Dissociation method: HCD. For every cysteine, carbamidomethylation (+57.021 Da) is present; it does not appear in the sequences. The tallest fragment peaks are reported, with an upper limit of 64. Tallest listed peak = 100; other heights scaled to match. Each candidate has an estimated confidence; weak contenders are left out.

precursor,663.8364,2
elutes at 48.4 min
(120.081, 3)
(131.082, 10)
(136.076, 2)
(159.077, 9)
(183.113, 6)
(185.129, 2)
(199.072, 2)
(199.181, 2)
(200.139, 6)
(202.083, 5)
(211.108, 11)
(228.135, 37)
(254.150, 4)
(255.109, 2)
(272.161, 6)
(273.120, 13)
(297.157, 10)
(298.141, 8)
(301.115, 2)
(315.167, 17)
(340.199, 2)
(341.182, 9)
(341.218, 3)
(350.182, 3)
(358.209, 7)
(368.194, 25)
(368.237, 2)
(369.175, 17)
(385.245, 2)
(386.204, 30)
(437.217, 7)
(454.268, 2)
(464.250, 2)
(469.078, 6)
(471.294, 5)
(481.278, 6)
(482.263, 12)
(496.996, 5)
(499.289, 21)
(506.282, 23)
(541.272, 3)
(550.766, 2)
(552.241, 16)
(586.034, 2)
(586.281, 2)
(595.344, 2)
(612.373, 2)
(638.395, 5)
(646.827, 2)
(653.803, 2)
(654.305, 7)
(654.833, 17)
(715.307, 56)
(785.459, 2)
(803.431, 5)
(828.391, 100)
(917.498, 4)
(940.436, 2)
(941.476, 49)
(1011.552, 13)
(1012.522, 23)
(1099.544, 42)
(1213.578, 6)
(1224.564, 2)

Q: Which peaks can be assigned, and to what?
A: y3+ +RDF (437.217) | y4+ +D (552.241) | y5+ +Y (715.307) | y6+ +I (828.391) | y7+ +I (941.476) | y8+ +A (1012.522) | y9+ +S (1099.544) | y10+ +N (1213.578) | b2+ +LN (228.135) | b3+ +S (315.167) | b4+ +A (386.204) | b5+ +I (499.289) | b6+ +I (612.373) | y9-H2O++ (541.272) | b2-NH3+ (211.108) | b3-H2O+ (297.157) | b3-NH3+ (298.141) | b4-H2O+ (368.194) | b4-NH3+ (369.175) | b5-H2O+ (481.278) | b5-NH3+ (482.263) | b6-NH3+ (595.344) | a2+ (200.139) | a4+ (358.209) | a5+ (471.294) | precursor-H2O++ (654.833) | SA-CO internal (131.082) | SA internal (159.077) | AI internal (185.129) | NS internal (202.083) | SAI-H2O internal (254.150) | NSA-H2O internal (255.109) | SAI internal (272.161) | NSA internal (273.120) | SAII internal (385.245) | F immonium (120.081) | Y immonium (136.076)

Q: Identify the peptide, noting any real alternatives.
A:
  LNSAIIYDRDF (99%)

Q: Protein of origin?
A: Ribonucleoside-diphosphate reductase large subunit (RRM1, P23921), residues 131 to 141.

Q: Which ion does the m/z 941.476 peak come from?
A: The peak at m/z 941.476 is assigned to y7+, which represents the last 7 residues (IIYDRDF), charge 1+.

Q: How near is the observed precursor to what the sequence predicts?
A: -2.5 ppm, based on a calculated m/z of 663.8381.

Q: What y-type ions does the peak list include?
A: y3, y4, y5, y6, y7, y8, y9 and y10.